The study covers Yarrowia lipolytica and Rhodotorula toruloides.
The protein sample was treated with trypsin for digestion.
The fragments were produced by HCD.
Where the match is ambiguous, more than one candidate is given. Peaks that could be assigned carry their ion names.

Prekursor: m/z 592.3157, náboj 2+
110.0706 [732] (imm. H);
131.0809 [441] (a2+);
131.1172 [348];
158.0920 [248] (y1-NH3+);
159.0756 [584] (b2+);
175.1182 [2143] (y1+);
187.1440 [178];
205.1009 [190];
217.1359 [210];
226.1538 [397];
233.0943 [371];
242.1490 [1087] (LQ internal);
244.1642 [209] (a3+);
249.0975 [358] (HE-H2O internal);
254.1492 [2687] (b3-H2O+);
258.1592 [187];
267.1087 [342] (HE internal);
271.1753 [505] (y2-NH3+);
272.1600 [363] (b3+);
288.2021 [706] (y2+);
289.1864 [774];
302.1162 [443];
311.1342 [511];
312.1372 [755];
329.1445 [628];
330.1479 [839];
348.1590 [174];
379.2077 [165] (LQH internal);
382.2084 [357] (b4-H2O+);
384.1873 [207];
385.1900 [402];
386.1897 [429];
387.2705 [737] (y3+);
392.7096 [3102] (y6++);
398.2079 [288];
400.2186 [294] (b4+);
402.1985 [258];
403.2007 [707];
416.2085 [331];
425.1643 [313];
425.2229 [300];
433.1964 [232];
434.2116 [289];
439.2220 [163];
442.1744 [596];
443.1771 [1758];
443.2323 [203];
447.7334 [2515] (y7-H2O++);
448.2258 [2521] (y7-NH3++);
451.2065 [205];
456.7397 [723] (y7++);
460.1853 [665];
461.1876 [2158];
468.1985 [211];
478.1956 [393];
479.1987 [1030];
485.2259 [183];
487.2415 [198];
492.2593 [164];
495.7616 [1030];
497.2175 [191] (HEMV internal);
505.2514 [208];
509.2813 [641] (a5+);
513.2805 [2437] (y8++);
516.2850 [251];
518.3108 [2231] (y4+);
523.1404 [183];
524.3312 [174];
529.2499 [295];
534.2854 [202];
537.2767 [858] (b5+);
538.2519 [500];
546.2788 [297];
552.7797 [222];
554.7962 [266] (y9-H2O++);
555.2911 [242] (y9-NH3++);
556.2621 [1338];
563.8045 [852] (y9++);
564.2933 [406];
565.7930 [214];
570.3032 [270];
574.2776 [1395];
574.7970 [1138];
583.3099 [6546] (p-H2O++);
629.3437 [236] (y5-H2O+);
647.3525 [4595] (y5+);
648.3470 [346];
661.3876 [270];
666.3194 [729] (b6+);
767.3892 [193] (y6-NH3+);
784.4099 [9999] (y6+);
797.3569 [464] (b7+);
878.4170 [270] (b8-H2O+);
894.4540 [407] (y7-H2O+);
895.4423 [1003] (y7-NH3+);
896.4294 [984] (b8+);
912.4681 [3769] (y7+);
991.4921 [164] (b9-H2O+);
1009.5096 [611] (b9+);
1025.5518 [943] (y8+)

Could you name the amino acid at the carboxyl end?
Arginine, written R.

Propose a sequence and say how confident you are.
GTLQHEMVIR [secure]

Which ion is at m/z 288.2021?
You are looking at y2+ at m/z 288.2021, which corresponds to the last 2 residues (IR), charge 1+.

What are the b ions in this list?
b2, b3, b4, b5, b6, b7, b8 and b9.

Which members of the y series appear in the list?
y1, y2, y3, y4, y5, y6, y7, y8 and y9.